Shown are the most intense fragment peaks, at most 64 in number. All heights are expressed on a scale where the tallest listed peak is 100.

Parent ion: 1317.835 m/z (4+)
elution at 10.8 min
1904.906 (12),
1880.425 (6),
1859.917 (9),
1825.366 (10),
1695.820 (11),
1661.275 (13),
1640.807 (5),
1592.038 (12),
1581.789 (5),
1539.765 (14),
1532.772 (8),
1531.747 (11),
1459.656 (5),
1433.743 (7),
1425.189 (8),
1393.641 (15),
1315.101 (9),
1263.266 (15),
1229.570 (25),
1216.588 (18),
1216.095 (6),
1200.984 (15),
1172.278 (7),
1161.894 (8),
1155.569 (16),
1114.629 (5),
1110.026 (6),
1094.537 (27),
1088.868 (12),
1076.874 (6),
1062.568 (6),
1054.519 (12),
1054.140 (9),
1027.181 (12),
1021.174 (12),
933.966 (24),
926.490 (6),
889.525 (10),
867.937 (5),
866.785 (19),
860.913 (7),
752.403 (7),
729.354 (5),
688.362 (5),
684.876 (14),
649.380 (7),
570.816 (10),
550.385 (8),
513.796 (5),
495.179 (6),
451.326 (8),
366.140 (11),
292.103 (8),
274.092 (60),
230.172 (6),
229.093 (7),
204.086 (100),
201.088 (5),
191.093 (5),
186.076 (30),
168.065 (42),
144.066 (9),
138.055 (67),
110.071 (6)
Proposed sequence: [TMTpro]-DGSIVIHNLDYSDNGTFTC[Carbamidomethyl]DVK[TMTpro] plus an N-glycan near 2190 Da; its composition is open (90%)
Precursor neutral mass: 5267.311 Da
Identified fragments: 110.07 -> imm H, 138.06 -> oxonium HexNAc fragment, 144.07 -> oxonium HexNAc fragment, 168.07 -> oxonium HexNAc-2H2O, 186.08 -> oxonium HexNAc-H2O, 204.09 -> oxonium HexNAc, 274.09 -> oxonium NeuAc-H2O, 292.10 -> oxonium NeuAc, 366.14 -> oxonium HexHexNAc, 513.80 -> b7^2, 550.39 -> y2, 570.82 -> b8^2, 684.88 -> b10^2, 889.53 -> b6, 926.49 -> y5, 1094.54 -> Y1^3, 1539.77 -> Y0^2, 1904.91 -> b15

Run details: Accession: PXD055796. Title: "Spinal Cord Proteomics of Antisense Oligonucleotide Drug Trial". Sampled organism(s): Homo sapiens. Recorded for this sample: run type: fraction series; material: spinal cord tissue; extract: high-pH reversed-phase peptide fraction; fraction: 57. Proteolysis was carried out with trypsin. MS2 spectra: HCD, acquired on Orbitrap Astral.